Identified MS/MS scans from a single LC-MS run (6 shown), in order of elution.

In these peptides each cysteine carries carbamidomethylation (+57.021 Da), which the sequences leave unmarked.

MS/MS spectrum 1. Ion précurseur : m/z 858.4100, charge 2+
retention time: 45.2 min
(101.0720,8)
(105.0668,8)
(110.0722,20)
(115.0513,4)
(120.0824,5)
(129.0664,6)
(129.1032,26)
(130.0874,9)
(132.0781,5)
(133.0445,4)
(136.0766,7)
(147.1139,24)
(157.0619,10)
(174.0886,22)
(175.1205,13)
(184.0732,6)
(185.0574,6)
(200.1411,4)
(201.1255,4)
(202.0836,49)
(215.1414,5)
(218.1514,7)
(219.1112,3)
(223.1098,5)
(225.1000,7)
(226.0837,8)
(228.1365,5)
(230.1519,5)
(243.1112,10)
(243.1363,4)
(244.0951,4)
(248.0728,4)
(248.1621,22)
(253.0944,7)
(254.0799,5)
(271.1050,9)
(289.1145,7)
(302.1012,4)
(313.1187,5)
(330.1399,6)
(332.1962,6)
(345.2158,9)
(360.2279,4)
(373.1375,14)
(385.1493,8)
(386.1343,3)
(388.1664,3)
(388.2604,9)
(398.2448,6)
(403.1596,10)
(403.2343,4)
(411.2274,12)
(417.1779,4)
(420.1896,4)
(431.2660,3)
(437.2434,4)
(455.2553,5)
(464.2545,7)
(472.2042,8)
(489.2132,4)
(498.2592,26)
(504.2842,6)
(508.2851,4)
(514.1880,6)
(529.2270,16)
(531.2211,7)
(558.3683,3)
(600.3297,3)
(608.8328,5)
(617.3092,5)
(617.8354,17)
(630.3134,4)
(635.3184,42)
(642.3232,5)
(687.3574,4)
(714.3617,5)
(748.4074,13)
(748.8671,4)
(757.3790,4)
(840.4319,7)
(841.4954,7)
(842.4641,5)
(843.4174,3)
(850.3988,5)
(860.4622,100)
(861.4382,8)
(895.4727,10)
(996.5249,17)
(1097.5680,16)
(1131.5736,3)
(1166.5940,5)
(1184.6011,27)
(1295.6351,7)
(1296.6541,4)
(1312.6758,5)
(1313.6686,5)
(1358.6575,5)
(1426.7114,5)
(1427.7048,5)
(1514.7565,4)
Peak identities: 101.0720 = Imm-Q | 110.0722 = Imm-H | 120.0824 = Imm-F | 129.1032 = y1-H2O+ | 130.0874 = y1-NH3+ | 136.0766 = Imm-Y | 147.1139 = y1+ | 174.0886 = a2+ | 184.0732 = b2-H2O+ | 185.0574 = b2-NH3+ | 202.0836 = b2+ | 225.1000 = int HS | 230.1519 = y2-H2O+ | 243.1112 = int NQ | 248.1621 = y2+ | 271.1050 = b3-H2O+ | 289.1145 = b3+ | 385.1493 = b4-H2O+ | 386.1343 = b4-NH3+ | 388.1664 = int HSY | 403.1596 = b4+ | 411.2274 = y3+ | 417.1779 = int SSNQ | 489.2132 = int HSYT | 498.2592 = y4+ | 514.1880 = b5-NH3+ | 531.2211 = b5+ | 617.3092 = y5-H2O+ | 635.3184 = y5+ | 748.4074 = y6+ | 748.8671 = y13-NH3++ | 757.3790 = y13++ | 895.4727 = y7+ | 996.5249 = y8+ | 1097.5680 = y9+ | 1166.5940 = y10-H2O+ | 1184.6011 = y10+ | 1295.6351 = y11-NH3+ | 1312.6758 = y11+ | 1313.6686 = y11+ iso1 | 1426.7114 = y12+ | 1427.7048 = y12+ iso1
ID: NSSNQSTTFIHSYTK via the M+1 peak - very strong, 99%
Calculated monoisotopic mass: 1713.7958 Da
From protein: Exomer complex subunit (BUD7, Q59N76)
Stretches of unproven order: N1-S2

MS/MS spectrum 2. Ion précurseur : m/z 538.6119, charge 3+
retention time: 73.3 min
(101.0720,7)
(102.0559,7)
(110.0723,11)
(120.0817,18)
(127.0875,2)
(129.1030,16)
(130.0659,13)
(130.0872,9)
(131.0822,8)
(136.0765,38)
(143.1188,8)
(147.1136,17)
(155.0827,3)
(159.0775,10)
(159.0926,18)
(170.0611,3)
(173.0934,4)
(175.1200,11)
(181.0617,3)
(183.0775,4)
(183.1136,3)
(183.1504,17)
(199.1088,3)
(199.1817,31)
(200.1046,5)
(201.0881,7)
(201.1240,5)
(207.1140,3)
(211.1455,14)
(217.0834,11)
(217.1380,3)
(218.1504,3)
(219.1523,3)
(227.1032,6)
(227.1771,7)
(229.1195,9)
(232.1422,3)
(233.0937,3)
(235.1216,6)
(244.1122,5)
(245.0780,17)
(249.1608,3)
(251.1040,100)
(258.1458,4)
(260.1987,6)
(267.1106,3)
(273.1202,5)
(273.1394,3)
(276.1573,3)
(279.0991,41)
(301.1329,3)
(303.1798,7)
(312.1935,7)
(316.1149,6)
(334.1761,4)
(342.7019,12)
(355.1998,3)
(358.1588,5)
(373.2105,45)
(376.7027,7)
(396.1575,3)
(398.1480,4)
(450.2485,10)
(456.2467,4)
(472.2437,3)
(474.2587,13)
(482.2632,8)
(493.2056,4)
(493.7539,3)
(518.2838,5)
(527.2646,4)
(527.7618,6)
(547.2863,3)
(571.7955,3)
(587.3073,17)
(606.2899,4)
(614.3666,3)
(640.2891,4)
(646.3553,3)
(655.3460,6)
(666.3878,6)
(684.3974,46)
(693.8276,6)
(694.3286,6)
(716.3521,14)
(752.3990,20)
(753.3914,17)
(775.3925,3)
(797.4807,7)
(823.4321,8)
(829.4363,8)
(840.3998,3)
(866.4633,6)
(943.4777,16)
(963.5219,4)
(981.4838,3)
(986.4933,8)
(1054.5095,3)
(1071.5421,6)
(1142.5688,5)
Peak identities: 101.0720 = Imm-Q | 102.0559 = Imm-E | 110.0723 = Imm-H | 120.0817 = Imm-F | 175.1200 = y1+ | 199.1817 = a2+ | 227.1771 = b2+ | 303.1798 = y2+ | 450.2485 = y3+ | 472.2437 = y7++ | 527.2646 = y8-H2O++ | 527.7618 = y8-NH3++ | 571.7955 = y9++ | 587.3073 = y4+ | 693.8276 = y11++ | 694.3286 = y11++ iso1 | 716.3521 = y5+ | 829.4363 = y6+ | 943.4777 = y7+ | 1054.5095 = y8-NH3+ | 1071.5421 = y8+ | 1142.5688 = y9+
ID: ILDEAQNLEHFQR via the M+1 peak - very strong, 99%
Calculated monoisotopic mass: 1611.8005 Da
From protein: Vacuolar transporter chaperone (VTC3, A0A1D8PSJ6)
Stretches of unproven order: D3-E4

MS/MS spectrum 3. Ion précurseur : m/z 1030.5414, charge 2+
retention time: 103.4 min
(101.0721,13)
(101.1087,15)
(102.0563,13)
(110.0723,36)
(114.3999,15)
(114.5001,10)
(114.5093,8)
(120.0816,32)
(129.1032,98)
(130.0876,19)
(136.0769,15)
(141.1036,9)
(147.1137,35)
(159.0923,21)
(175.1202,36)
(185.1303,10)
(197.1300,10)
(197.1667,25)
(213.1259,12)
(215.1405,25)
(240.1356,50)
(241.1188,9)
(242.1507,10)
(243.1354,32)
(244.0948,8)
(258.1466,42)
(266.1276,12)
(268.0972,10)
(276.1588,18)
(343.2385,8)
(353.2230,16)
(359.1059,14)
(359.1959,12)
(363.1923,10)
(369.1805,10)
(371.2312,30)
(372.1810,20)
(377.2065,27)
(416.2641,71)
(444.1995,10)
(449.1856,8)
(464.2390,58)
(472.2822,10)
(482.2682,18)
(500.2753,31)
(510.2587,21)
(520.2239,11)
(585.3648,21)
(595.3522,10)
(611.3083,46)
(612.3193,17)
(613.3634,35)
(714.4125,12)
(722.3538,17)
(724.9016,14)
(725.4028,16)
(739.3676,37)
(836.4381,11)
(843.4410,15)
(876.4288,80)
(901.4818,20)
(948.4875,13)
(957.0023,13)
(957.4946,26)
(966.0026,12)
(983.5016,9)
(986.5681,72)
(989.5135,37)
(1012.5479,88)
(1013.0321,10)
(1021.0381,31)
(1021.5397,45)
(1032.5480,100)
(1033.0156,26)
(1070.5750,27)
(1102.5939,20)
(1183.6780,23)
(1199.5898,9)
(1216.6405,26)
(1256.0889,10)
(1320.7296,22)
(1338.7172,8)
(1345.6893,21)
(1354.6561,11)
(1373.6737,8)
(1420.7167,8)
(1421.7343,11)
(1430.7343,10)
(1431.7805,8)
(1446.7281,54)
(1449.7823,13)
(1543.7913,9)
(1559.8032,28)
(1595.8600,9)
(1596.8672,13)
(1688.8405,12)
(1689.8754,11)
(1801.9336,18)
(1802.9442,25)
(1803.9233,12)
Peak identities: 101.0721 = Imm-Q | 101.1087 = a1+ | 102.0563 = Imm-E | 110.0723 = Imm-H | 120.0816 = Imm-F | 129.1032 = y1-H2O+ | 130.0876 = y1-NH3+ | 147.1137 = y1+ | 197.1300 = int LT-H2O | 215.1405 = int LT | 240.1356 = b2-H2O+ | 241.1188 = b2-NH3+ | 243.1354 = int EL | 244.0948 = int EN | 258.1466 = b2+ | 266.1276 = int HQ | 276.1588 = y2+ | 343.2385 = a3+ | 353.2230 = b3-H2O+ | 359.1959 = y3-H2O+ | 371.2312 = b3+ | 372.1810 = int ELE | 377.2065 = y3+ | 464.2390 = y4+ | 472.2822 = a4+ | 482.2682 = b4-H2O+ | 500.2753 = b4+ | 585.3648 = a5+ | 595.3522 = b5-H2O+ | 611.3083 = y5+ | 613.3634 = b5+ | 714.4125 = b6+ | 722.3538 = y6-NH3+ | 724.9016 = b12++ | 725.4028 = b12++ iso1 | 739.3676 = y6+ | 836.4381 = y14-NH3++ | 843.4410 = b7+ | 876.4288 = y7+ | 901.4818 = y15++ | 948.4875 = b16-NH3++ | 957.0023 = b16++ | 957.4946 = b8+ | 966.0026 = y16++ | 989.5135 = y8+ | 1021.0381 = prec-H2O++ | 1021.5397 = prec-NH3++ | 1070.5750 = b9+ | 1102.5939 = y9+ | 1183.6780 = b10+ | 1216.6405 = y10+ | 1320.7296 = b11+ | 1345.6893 = y11+ | 1431.7805 = b12-NH3+ | 1446.7281 = y12+ | 1559.8032 = y13+ | 1595.8600 = b13+ | 1596.8672 = b13+ iso1 | 1688.8405 = y14+ | 1801.9336 = y15+ | 1802.9442 = y15+ iso1
ID: KELELTENLLHQFSTEK via the M+1 peak - very strong, 99%
Calculated monoisotopic mass: 2058.0633 Da
From protein: MICOS complex subunit MIC60 (MIC60, Q5A044)
Stretches of unproven order: none

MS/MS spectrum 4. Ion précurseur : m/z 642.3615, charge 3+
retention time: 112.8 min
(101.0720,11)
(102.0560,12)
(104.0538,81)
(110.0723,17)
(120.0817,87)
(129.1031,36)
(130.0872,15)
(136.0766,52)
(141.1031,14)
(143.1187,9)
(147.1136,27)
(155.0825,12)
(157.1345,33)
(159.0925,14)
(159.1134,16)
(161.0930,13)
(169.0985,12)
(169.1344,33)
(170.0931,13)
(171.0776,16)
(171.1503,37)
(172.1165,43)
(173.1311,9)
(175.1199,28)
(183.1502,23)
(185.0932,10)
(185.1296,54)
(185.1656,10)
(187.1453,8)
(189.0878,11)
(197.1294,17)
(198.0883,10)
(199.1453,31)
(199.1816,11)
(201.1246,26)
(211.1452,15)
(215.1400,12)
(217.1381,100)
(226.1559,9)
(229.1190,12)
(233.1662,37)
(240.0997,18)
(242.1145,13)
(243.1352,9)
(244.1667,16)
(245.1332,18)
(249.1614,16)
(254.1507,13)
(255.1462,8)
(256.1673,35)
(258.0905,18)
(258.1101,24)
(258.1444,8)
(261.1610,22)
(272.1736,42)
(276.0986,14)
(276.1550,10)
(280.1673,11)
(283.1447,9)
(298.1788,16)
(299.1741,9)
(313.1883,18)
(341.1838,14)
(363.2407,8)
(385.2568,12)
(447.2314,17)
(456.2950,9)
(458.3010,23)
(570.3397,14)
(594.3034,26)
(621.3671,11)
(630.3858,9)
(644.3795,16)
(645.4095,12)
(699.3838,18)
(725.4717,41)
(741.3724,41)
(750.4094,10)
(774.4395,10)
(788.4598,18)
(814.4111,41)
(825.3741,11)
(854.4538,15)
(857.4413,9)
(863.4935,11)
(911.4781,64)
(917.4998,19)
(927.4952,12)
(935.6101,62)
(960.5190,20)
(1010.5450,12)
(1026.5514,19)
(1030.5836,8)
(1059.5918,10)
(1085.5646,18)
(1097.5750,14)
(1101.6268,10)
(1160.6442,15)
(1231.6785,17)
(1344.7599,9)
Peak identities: 101.0720 = Imm-Q | 102.0560 = Imm-E | 171.1503 = a2+ | 175.1199 = y1+ | 199.1453 = b2+ | 255.1462 = y2-NH3+ | 272.1736 = y2+ | 385.2568 = y3+ | 456.2950 = y4+ | 570.3397 = y5+ | 699.3838 = y6+ | 814.4111 = y7+ | 854.4538 = y16-NH3++ | 927.4952 = y8+ | 1085.5646 = y10+
ID: VVTPSLIQGTIDENAIPR via the M+2 peak - strong, 90%
Calculated monoisotopic mass: 1922.0473 Da
From protein: Transcription elongation factor SPT6 (SPT6, Q3MNT0)
Stretches of unproven order: T3-Q8, G9-T10

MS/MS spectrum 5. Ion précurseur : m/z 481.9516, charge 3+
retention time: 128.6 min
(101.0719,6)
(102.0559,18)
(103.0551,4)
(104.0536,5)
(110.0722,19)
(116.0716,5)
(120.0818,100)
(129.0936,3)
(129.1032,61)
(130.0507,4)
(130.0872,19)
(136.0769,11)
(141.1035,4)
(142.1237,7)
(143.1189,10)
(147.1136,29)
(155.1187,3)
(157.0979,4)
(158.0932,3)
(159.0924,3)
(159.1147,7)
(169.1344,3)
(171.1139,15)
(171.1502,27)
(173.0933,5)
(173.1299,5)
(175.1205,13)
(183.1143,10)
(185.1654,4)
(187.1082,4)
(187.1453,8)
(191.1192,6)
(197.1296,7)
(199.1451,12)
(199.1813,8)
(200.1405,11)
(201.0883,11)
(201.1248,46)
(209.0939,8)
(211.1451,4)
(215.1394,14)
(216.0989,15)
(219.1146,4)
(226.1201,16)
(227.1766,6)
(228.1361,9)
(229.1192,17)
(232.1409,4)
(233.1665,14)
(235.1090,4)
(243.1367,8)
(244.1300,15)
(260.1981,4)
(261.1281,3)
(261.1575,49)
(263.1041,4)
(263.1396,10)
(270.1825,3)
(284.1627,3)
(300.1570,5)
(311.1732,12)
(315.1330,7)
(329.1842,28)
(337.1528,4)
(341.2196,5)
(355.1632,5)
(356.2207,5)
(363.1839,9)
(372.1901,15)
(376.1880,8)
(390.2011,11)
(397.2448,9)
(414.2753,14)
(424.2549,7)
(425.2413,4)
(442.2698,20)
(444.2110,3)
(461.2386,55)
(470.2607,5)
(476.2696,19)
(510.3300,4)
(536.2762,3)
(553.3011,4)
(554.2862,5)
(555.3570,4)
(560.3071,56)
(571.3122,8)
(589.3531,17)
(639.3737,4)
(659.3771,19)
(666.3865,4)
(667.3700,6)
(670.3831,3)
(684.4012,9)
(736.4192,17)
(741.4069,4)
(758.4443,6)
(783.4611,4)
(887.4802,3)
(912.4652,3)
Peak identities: 102.0559 = Imm-E | 129.1032 = y1-H2O+ | 130.0872 = y1-NH3+ | 147.1136 = y1+ | 187.1453 = a2+ | 197.1296 = b2-H2O+ | 215.1394 = b2+ | 244.1300 = y2-NH3+ | 261.1575 = y2+ | 270.1825 = int VVA | 300.1570 = int VAE | 311.1732 = b3-H2O+ | 315.1330 = int AEN | 329.1842 = b3+ | 341.2196 = int NLL | 356.2207 = int LLE | 372.1901 = y3-H2O+ | 390.2011 = y3+ | 414.2753 = a4+ | 424.2549 = b4-H2O+ | 425.2413 = b4-NH3+ | 442.2698 = b4+ | 444.2110 = y4-NH3+ | 461.2386 = y4+ | 470.2607 = int NLLE | 555.3570 = b5+ | 560.3071 = y5+ | 659.3771 = y6+ | 666.3865 = b6-H2O+ | 667.3700 = b6-NH3+ | 684.4012 = b6+ | 758.4443 = y7+ | 783.4611 = b7+ | 887.4802 = y8+
ID: LTNLLEVVVAENK via the M+2 peak - very strong, 99%
Calculated monoisotopic mass: 1440.8188 Da
From protein: Calcium channel YVC1 (YVC1, Q5A2J7)
Stretches of unproven order: L1-T2

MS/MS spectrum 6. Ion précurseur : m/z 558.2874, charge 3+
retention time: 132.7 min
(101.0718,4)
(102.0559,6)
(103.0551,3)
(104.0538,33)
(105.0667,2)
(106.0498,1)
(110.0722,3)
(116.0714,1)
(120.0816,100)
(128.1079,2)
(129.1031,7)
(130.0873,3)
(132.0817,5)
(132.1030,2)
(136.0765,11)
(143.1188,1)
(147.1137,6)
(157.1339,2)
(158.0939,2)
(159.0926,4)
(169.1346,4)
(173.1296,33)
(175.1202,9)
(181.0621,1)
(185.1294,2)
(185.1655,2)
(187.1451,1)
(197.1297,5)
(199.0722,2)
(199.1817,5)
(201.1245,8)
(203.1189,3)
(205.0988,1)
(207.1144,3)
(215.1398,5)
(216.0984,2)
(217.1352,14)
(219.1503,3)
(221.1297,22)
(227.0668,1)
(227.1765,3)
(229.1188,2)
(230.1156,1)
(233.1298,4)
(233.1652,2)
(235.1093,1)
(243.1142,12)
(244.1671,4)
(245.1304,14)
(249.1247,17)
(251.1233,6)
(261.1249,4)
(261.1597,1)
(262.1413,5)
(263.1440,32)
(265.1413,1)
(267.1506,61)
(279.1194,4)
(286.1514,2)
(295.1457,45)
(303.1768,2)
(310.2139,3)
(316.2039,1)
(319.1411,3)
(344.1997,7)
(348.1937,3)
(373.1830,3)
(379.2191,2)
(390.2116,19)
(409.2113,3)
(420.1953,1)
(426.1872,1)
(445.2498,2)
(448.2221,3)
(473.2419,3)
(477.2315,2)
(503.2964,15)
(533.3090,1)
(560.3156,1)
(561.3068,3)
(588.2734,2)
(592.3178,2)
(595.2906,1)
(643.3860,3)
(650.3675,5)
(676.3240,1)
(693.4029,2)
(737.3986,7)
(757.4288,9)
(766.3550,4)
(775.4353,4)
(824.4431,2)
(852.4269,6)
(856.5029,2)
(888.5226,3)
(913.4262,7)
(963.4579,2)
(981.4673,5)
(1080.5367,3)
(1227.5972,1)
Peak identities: 101.0718 = Imm-Q | 102.0559 = Imm-E | 120.0816 = Imm-F | 158.0939 = y1-NH3+ | 175.1202 = y1+ | 221.1297 = a2+ | 249.1247 = b2+ | 286.1514 = y2-NH3+ | 303.1768 = y2+ | 344.1997 = int FVP | 348.1937 = b3+ | 373.1830 = y3-NH3+ | 390.2116 = y3+ | 445.2498 = b4+ | 473.2419 = int PFVE | 503.2964 = y4+ | 588.2734 = int PFVED | 592.3178 = b5+ | 650.3675 = y5+ | 737.3986 = y6+ | 852.4269 = y7+ | 963.4579 = y8-H2O+ | 981.4673 = y8+ | 1080.5367 = y9+ | 1227.5972 = y10+
ID: TFVPFVEDSFISQR via the M+1 peak - very strong, 99%
Calculated monoisotopic mass: 1670.8304 Da
From protein: Ubiquinone-binding protein (CAALFM_C503530CA, A0A1D8PNQ2)
Stretches of unproven order: T1-F2

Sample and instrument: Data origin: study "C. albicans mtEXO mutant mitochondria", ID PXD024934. The biological source of the sample is Candida albicans. Sample conditions: material: isolated mitochondria; extract: FASP trypsin digest. The proteins had been digested by trypsin. The instrument in this experiment was LTQ Orbitrap Elite; ions were fragmented by HCD.